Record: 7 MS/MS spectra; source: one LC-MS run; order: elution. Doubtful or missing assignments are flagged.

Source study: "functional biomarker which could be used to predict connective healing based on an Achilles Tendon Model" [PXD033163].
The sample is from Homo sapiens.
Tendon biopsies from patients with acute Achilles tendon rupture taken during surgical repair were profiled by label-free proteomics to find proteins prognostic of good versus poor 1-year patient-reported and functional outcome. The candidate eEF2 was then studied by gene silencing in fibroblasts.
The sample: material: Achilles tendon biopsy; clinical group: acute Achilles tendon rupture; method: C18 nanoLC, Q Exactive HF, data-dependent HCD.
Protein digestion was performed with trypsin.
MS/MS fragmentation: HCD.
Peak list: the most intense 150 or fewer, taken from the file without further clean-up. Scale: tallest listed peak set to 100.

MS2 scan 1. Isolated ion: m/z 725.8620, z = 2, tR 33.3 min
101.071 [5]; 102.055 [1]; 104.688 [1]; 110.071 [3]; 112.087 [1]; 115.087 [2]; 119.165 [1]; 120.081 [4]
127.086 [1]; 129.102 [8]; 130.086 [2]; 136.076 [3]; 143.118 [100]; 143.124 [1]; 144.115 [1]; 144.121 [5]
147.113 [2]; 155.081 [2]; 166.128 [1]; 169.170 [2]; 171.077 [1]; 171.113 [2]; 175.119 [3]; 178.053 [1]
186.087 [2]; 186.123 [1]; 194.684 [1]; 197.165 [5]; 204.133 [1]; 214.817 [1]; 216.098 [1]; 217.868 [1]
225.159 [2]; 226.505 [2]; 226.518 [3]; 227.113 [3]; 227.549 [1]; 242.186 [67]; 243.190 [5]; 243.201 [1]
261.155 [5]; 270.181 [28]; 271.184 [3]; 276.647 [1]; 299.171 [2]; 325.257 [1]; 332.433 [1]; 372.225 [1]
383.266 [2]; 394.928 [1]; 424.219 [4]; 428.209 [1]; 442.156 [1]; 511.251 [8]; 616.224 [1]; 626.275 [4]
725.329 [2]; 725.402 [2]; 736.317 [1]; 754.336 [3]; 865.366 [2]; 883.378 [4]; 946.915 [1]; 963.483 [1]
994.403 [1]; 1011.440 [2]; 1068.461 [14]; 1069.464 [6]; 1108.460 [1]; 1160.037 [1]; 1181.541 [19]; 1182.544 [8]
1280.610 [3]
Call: [Carbamidomethyl]-IVLGQEQDSYGGK (90%)
Mods: carbamidomethylation on the N-terminus; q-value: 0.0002; Protein match: Serum amyloid P-component (APCS, P02743); Observed mass: 1449.709 Da
Assignments: 101.071 immonium Q, 102.055 immonium E, 129.102 y1-H2O, 130.086 y1-NH3, 136.076 immonium Y, 143.118 a1, 144.121 a1 isotope, 147.113 y1, 171.113 b1, 186.087 int GQ, 186.123 y2-H2O, 204.133 y2, 242.186 a2, 243.190 a2 isotope, 261.155 y3, 270.181 b2, 271.184 b2 isotope, 299.171 int LGQ, 383.266 b3, 424.219 y4, 511.251 y5, 626.275 y6, 754.336 y7, 865.366 y8-H2O, 883.378 y8, 994.403 y9-NH3, 1011.440 y9, 1068.461 y10, 1069.464 y10 isotope, 1181.541 y11, 1182.544 y11 isotope, 1280.610 y12

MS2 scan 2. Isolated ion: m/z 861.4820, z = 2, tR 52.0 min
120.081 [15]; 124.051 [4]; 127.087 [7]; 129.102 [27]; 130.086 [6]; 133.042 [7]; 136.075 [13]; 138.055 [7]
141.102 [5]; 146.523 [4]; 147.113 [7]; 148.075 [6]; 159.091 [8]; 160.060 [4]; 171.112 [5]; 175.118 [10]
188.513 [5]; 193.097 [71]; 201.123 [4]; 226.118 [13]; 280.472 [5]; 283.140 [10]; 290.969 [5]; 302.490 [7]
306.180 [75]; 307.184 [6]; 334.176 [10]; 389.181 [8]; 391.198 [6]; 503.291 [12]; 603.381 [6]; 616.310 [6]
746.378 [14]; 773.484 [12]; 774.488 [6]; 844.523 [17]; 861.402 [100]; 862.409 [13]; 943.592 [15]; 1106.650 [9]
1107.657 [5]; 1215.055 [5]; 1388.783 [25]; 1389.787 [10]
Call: [Carbamidomethyl]-YLGPQYVAGITNLKK (70%)
Observed mass: 1720.949 Da
Assignments: 129.102 y1-H2O, 130.086 y1-NH3, 136.075 immonium Y, 147.113 y1, 171.112 int LG, 193.097 a1, 226.118 int PQ, 283.140 int GPQ, 306.180 a2, 307.184 a2 isotope, 334.176 b2, 389.181 int PQY, 391.198 b3, 603.381 y5, 616.310 b5, 773.484 y7, 774.488 y7 isotope, 844.523 y8, 943.592 y9, 1106.650 y10, 1107.657 y10 isotope, 1388.783 y13, 1389.787 y13 isotope

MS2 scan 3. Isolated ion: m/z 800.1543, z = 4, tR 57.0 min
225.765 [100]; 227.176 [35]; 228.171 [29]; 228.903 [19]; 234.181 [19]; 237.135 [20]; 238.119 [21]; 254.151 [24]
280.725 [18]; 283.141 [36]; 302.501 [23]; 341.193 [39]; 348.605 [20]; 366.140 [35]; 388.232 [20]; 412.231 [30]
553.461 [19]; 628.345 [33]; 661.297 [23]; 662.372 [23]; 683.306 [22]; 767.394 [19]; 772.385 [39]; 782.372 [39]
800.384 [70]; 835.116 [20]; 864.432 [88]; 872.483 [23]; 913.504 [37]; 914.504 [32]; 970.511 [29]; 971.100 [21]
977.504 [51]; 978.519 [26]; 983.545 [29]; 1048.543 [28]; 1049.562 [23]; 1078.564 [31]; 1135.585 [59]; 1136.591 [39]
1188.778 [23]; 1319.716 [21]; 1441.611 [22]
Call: KVADALTNAVAHVDDM[Oxidation]PNALSALSDLHAH[Carbamidomethyl]K (25%) or KVADALTNAVAHVDDMP[Oxidation]NALSALSDLHAH[Carbamidomethyl]K (10%)
The doubt is over which residue is modified.
Observed mass: 3196.588 Da
Assignments for the first candidate: 228.171 b2, 283.141 int PNA, 341.193 y2, 412.231 y3, 662.372 y5, 864.432 y7, 977.504 y8, 983.545 b10, 1048.543 y9, 1135.585 y10, 1136.591 y10 isotope, 1319.716 y12

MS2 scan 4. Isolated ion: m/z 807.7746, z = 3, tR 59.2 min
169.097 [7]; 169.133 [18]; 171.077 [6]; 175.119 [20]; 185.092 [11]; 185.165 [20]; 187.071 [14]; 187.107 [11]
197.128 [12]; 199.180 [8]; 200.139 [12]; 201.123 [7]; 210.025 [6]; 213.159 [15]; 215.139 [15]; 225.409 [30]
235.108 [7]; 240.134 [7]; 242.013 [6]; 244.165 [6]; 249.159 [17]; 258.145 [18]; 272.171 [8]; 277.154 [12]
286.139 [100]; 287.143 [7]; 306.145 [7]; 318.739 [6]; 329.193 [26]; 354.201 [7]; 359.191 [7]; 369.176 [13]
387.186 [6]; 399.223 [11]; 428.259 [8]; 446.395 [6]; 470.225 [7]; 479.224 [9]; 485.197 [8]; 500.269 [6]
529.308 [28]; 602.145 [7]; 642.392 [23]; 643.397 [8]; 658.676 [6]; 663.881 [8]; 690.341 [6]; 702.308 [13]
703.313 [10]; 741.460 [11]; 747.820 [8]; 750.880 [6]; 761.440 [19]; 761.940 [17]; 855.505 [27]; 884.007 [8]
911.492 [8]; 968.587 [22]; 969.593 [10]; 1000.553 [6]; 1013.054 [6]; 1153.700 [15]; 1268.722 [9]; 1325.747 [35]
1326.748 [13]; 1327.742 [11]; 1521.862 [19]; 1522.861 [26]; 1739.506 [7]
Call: ADVLTTGAGNPVGDK[Carbamidomethyl]LNVITVGPR (85%) or ADVLTTGAGNPVGD[Carbamidomethyl]KLNVITVGPR (5%)
The doubt is over which residue is modified.
Mods: carbamidomethylation on K15; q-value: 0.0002; Protein match: Catalase (CAT, P04040); Observed mass: 2420.302 Da
Assignments for the first candidate: 169.133 int PV-CO, 175.119 y1, 185.165 int VL-CO, 187.071 b2, 197.128 int PV, 201.123 int TV, 213.159 int VL, 215.139 int LT, 258.145 a3, 272.171 y2, 286.139 b3, 287.143 b3 isotope, 329.193 y3, 369.176 int PVGD, 399.223 b4, 428.259 y4, 500.269 b5, 529.308 y5, 642.392 y6, 643.397 y6 isotope, 741.460 y7, 761.440 y14^2, 761.940 y14^2 isotope, 855.505 y8, 968.587 y9, 969.593 y9 isotope, 1153.700 y10, 1268.722 y11, 1325.747 y12, 1326.748 y12 isotope, 1327.742 y12 2nd isotope, 1521.862 y14, 1522.861 y14 isotope

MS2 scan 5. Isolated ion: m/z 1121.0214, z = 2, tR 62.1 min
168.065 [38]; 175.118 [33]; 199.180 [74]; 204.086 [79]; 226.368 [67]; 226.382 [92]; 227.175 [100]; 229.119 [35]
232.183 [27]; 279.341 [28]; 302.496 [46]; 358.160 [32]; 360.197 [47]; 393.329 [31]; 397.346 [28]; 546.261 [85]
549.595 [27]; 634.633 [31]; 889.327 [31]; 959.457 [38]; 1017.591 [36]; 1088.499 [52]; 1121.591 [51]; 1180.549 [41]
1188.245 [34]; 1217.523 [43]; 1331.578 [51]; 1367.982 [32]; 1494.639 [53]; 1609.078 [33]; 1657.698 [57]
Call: LLIDEYYNEEGLQN[Deamidated]GEGQR (98%)
Mods: deamidation on N14; Protein match: Protein 4.2 (EPB42, P16452); Observed mass: 2240.028 Da
Assignments: 175.118 y1, 199.180 a2, 227.175 b2, 229.119 int ID, 358.160 int IDE, 360.197 y3, 546.261 y5, 959.457 y9, 1088.499 y10, 1217.523 y11, 1331.578 y12, 1494.639 y13, 1657.698 y14

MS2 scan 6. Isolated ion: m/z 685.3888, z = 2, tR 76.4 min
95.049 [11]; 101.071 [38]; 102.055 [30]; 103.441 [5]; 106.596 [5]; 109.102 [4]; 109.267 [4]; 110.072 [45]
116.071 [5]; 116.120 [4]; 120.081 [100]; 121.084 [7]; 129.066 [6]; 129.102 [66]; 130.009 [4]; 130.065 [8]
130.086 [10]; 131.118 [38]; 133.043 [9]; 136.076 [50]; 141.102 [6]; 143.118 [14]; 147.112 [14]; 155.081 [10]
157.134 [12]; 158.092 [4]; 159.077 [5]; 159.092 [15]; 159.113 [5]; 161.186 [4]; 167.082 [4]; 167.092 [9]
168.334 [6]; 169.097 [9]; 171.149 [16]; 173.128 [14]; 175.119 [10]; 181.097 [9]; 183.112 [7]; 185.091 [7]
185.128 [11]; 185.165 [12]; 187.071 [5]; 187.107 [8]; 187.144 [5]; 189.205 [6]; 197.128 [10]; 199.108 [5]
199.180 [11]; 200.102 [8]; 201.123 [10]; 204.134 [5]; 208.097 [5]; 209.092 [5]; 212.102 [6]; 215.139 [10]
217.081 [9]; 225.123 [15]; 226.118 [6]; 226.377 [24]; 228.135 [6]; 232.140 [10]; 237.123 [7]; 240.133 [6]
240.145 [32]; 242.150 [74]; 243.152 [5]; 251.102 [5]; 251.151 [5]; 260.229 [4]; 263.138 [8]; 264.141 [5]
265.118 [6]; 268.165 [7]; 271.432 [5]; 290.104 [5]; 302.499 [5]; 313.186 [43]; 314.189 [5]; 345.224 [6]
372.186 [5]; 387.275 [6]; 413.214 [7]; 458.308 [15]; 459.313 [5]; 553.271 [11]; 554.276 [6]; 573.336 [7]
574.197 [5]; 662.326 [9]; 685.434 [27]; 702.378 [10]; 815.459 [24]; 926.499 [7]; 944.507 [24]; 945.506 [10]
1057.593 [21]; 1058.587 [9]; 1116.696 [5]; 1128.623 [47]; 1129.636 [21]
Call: unidentified
Observed mass: 1368.763 Da

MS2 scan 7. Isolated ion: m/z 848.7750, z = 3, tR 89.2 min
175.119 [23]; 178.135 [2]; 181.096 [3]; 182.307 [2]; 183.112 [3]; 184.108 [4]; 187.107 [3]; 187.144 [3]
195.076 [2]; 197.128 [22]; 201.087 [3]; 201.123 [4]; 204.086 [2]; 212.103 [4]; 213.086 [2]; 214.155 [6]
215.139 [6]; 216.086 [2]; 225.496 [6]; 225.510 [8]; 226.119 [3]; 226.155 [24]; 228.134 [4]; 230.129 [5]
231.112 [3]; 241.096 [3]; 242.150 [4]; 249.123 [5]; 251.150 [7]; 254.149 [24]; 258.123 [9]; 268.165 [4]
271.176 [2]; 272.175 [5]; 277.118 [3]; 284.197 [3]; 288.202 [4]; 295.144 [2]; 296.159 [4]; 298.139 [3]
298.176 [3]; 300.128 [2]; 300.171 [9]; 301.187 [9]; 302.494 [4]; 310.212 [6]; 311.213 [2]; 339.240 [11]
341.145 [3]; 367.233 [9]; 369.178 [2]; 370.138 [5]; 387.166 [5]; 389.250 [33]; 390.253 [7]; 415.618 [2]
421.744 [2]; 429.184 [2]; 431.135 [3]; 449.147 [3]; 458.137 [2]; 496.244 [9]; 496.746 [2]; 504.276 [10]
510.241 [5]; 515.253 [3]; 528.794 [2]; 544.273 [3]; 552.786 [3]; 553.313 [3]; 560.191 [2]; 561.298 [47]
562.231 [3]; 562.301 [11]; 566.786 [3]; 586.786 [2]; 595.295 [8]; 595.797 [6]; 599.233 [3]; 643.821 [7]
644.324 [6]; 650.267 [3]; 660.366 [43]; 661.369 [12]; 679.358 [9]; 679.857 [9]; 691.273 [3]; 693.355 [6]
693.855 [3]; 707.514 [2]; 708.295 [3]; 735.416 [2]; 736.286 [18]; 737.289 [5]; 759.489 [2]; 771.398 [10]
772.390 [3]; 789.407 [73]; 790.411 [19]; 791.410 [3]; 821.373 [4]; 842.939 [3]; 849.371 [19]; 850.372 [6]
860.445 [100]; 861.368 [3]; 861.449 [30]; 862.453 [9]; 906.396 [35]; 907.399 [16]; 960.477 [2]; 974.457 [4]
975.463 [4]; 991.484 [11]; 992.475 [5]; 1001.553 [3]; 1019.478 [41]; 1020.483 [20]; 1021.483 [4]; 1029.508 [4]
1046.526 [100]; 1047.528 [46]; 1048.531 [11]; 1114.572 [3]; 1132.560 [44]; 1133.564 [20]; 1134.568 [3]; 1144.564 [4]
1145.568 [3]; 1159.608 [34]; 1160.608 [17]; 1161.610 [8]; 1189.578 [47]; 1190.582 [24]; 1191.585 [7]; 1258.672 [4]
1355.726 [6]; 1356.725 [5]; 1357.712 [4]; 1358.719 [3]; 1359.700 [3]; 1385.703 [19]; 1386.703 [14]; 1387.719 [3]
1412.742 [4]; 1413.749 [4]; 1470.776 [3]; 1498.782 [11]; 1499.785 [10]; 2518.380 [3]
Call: [Carbamidomethyl]-GPEEEHLGILGPVIWAEVGDTIR (60%)
Observed mass: 2543.303 Da
Assignments: 175.119 y1, 184.108 a2, 187.144 int TI-CO, 197.128 int PV, 201.087 int AE, 212.103 b2, 215.139 int TI, 230.129 int WA-CO, 251.150 int HL, 254.149 int GPV, 258.123 int WA, 268.165 int LGP, 271.176 y2-NH3, 272.175 int IW-CO, 284.197 int LGI, 288.202 y2, 300.171 int IW, 310.212 int PVI, 311.213 int PVI isotope, 341.145 b3, 367.233 int LGPV, 387.166 int WAE, 389.250 y3, 390.253 y3 isotope, 504.276 y4, 510.241 b9^2, 515.253 y9-NH3^2, 544.273 y5-NH3, 561.298 y5, 562.301 y5 isotope, 566.786 b10^2, 595.295 b11^2, 595.797 b11^2 isotope, 599.233 b5, 643.821 b12^2, 644.324 b12^2 isotope, 660.366 y6, 661.369 y6 isotope, 693.355 b13^2, 693.855 b13^2 isotope, 708.295 a6, 736.286 b6, 737.289 b6 isotope, 771.398 y7-H2O, 789.407 y7, 790.411 y7 isotope, 791.410 y7 2nd isotope, 842.939 b15^2, 860.445 y8, 861.449 y8 isotope, 862.453 y8 2nd isotope, 906.396 b8, 907.399 b8 isotope, 991.484 a9, 1019.478 b9, 1020.483 b9 isotope, 1021.483 b9 2nd isotope, 1046.526 y9, 1047.528 y9 isotope, 1048.531 y9 2nd isotope, 1132.560 b10, 1133.564 b10 isotope, 1134.568 b10 2nd isotope, 1159.608 y10, 1160.608 y10 isotope, 1161.610 y10 2nd isotope, 1189.578 b11, 1190.582 b11 isotope, 1191.585 b11 2nd isotope, 1258.672 y11, 1355.726 y12, 1356.725 y12 isotope, 1357.712 a13, 1358.719 a13 isotope, 1385.703 b13, 1386.703 b13 isotope, 1412.742 y13, 1413.749 y13 isotope, 1498.782 b14, 1499.785 b14 isotope